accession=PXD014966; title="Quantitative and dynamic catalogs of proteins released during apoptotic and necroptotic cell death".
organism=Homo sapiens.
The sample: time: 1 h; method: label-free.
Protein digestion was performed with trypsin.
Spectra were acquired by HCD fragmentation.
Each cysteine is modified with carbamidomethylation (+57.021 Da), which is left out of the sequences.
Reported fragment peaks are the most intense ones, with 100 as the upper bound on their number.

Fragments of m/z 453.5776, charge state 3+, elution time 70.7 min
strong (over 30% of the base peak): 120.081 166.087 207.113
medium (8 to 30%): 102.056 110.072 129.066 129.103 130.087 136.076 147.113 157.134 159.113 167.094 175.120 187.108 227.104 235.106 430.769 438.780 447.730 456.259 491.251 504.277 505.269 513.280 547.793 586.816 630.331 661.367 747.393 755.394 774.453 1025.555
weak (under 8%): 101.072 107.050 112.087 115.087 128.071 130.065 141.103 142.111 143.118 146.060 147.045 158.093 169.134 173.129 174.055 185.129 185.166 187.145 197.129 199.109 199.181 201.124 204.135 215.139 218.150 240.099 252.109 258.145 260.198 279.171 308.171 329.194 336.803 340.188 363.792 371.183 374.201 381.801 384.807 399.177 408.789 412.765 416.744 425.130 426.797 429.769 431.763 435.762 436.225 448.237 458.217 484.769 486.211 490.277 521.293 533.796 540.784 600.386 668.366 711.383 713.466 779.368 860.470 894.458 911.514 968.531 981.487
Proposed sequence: VSFGGHLRPELF (confidence 0.99)
PTMs: none; Elemental formula: C64H95N17O16; Precursor mass error: -2.4 ppm; Backbone bonds with an ion: 10 of 11; Taxon: Homo sapiens; Residues the ladder does not order: P9-E10
Peaks accounted for: imm. E (102.06); imm. H (110.07); imm. R-17 (112.09); imm. F (120.08); a2 (159.11); y1 (166.09); b2 (187.11); internal-GGH (252.11); y2 (279.17); internal-GHL (308.17); internal-PEL (340.19); internal-FGGH (399.18); y7^2+ (456.26); y8^2+ (484.77); y9-18^2+ (504.28); y4 (505.27); y9^2+ (513.28); b10^2+ (540.78); y10^2+ (586.82); y11^2+ (630.33); y5 (661.37); y6 (774.45); y7 (911.51); y8 (968.53); y9 (1025.56)